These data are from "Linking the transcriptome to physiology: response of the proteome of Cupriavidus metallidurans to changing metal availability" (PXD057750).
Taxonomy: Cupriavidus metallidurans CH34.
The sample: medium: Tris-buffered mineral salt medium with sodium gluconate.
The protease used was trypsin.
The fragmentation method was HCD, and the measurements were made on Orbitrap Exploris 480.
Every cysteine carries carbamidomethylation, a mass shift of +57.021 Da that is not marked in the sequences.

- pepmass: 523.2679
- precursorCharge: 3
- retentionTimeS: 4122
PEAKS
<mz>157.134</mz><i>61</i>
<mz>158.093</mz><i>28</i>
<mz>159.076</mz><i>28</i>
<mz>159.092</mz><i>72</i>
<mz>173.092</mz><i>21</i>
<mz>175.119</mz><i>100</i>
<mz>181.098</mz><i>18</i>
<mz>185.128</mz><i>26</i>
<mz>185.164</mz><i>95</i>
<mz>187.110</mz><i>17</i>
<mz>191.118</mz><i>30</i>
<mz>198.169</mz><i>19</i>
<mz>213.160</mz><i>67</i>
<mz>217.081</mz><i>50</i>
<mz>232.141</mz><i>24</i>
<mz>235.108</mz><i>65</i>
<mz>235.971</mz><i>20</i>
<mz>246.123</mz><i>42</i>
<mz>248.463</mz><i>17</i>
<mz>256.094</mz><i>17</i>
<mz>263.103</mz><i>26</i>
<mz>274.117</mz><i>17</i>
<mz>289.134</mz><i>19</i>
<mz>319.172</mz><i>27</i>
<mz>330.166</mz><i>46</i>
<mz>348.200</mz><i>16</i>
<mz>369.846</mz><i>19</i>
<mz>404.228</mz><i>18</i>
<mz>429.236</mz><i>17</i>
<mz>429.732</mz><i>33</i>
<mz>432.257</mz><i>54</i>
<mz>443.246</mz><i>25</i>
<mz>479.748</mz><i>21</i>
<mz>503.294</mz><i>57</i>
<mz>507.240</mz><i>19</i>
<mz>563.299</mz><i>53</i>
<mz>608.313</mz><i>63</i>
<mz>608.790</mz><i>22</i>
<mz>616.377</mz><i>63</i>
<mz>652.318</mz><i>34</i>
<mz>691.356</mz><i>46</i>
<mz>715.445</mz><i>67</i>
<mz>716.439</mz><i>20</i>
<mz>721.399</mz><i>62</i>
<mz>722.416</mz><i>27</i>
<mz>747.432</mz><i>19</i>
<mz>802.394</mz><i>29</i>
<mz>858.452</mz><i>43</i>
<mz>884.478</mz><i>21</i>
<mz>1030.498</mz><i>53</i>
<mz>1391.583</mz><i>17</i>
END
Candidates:
#1 VIATGGSYQQMLSGR | 99%
PTMs: none
Molecular formula: C66H110N20O22S
Intensity explained: 28%
Bonds covered: 7 of 14
From protein: Cell division protein ZapD (zapD, Q1LIP2)
Protein positions: 182-196
Organism: Cupriavidus metallidurans
Order taken from the database: V1-I2, A3-Q9
Matched peaks: [(175.119, "y1"), (232.141, "y2"), (319.172, "y3"), (432.257, "y4"), (563.299, "y5"), (691.356, "y6"), (213.160, "b2"), (158.093, "y1-17"), (802.394, "y7-17"), (185.164, "a2")]